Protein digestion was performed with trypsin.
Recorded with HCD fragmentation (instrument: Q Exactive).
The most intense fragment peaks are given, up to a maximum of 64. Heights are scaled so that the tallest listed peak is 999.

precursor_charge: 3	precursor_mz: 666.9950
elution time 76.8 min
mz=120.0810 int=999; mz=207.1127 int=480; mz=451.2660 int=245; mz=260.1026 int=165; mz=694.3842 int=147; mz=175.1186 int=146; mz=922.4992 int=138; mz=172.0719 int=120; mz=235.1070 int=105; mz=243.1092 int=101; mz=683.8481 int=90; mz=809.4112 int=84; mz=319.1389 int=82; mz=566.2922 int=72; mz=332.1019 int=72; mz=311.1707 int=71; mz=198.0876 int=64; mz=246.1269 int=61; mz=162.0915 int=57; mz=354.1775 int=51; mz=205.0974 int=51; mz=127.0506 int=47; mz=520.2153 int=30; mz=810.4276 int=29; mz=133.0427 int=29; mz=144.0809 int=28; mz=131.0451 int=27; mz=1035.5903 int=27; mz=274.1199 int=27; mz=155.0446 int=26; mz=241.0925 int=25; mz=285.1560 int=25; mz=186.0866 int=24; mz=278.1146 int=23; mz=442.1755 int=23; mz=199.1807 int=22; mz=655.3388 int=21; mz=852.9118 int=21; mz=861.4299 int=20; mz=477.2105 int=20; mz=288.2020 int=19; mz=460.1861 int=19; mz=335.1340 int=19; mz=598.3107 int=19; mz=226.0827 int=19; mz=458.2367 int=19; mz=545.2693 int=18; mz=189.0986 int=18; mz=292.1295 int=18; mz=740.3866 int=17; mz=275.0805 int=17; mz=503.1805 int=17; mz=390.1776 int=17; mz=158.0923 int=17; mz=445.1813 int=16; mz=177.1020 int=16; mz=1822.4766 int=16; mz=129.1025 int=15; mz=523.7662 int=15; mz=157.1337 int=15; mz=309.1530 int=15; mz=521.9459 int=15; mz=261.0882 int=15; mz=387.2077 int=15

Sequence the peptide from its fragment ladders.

Precursor neutral mass is 1997.963 Da (m/z 666.9950, charge state 3+).

y series read C-terminus first; origin at water plus a proton (19.018):
y1 175.1186: +156.1008 = R
y2 288.2020: +113.0834 = L/I
y3 451.2660: +163.0640 = Y
y4 566.2922: +115.0262 = D
y5 694.3842: +128.0920 = K
y6 809.4112: +115.0270 = D
y7 922.4992: +113.0880 = L/I
y8 1035.5903: +113.0911 = L/I
Intact peptide (MH+) less the final y ion: 963.38 = unidentified residues

For the b series, read from the N-terminus and start from a proton (1.007):
b1 131.0451: +130.0378 = S with the terminal +43.01
b2 278.1146: +147.0695 = F
b3 335.1340: +57.0194 = G
b5 520.2153: +185.0813 = possibly A + N, or G + Q (order not shown)

From b 520.2153, y 1035.5903 and the neutral mass: 444.17 = unidentified residues

The steps fix (+43.01)-SFG[gap 185.0813][gap 444.17]LLDKDYLR, where a mass stands for residues that they leave open. Mass does not tell L from I, so L stands for either.

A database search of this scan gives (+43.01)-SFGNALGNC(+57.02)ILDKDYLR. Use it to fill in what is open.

- NA: calculated 185.080, observed 185.0813
- LGNC(+57.02): calculated 444.179, observed 444.17
The whole peptide comes to 1997.963 Da, against 1997.963 measured.

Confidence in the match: very likely
Fragment annotation: [(120.0810, "imm. F"), (131.0451, "b1"), (133.0427, "imm. C(cam)"), (158.0923, "y1-NH3"), (172.0719, "int GN"), (175.1186, "y1"), (177.1020, "int FG-CO"), (186.0866, "int NA"), (205.0974, "int FG"), (243.1092, "int GNA"), (246.1269, "int C(+57.02)I-CO"), (260.1026, "b2-H2O"), (274.1199, "int C(+57.02)I"), (275.0805, "int NC(+57.02)"), (278.1146, "b2"), (285.1560, "int LGN"), (288.2020, "y2"), (319.1389, "int FGN"), (332.1019, "int GNC(+57.02)"), (335.1340, "b3"), (387.2077, "int C(+57.02)IL"), (390.1776, "int FGNA"), (451.2660, "y3"), (503.1805, "b5-NH3"), (520.2153, "b5"), (566.2922, "y4"), (598.3107, "y9^2+"), (655.3388, "y10^2+"), (683.8481, "y11^2+"), (694.3842, "y5"), (740.3866, "y12^2+"), (809.4112, "y6"), (852.9118, "y15-NH3^2+"), (861.4299, "y15^2+"), (922.4992, "y7"), (1035.5903, "y8")]